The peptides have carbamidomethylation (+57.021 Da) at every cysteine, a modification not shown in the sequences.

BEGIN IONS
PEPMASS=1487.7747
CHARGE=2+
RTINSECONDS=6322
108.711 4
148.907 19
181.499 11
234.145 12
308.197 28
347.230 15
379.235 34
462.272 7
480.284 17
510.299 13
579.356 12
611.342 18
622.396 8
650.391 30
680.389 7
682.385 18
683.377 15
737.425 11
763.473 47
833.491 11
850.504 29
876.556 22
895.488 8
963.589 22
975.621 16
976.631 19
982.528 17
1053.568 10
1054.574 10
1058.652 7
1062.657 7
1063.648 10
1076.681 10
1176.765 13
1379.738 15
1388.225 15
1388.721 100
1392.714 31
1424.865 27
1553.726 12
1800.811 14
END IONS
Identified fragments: 234.145 -> y2+ | 347.230 -> y3+ | 510.299 -> y4+ | 611.342 -> y5+ | 682.385 -> y6+ | 895.488 -> y8+ | 982.528 -> y9+ | 1053.568 -> y10+ | 1392.714 -> y14+ | 579.356 -> b6+ | 680.389 -> b7+ | 737.425 -> b8+ | 850.504 -> b9+ | 963.589 -> b10+ | 1076.681 -> b11+ | 1058.652 -> b11-H2O+ | 308.197 -> internal PPL | 379.235 -> internal PPLA | 480.284 -> internal PPLAT | 1054.574 -> y10+ iso1
Interpretation: LSPPLATGLILVSCCPGGQASNVATYISK (prob. 0.99)
PTMs: only the fixed ones | Molecular formula: C130H216N34O41S2 | Error: +1.5 ppm | Backbone bonds with an ion: 15 of 28 | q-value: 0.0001 | Protein match: Sodium/pyruvate cotransporter bass2 (KIW84_041444, A0A9D5ALA9) | Protein positions: 192-220 | Taxon: Pisum sativum | Order not shown by the fragments: L1-A6, V12-C15, P16-Q19, N22-V23, S28-K29

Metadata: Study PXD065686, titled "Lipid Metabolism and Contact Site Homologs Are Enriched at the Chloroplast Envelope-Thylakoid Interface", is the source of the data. Sample: Lathyrus oleraceus. The study asks how lipids move from the chloroplast envelope to the thylakoid membrane, testing for direct membrane contacts. Pea chloroplast membranes were split into inner envelope and thylakoid fractions and then separated on continuous sucrose gradients. Serial gradient fractions were profiled by proteomics to find proteins enriched in an intermediate-density membrane population. The sample: material: chloroplast membrane fraction; extract: sucrose gradient membrane fraction, in-gel tryptic digest. Proteins were proteolysed with trypsin. Instrument: Orbitrap Eclipse.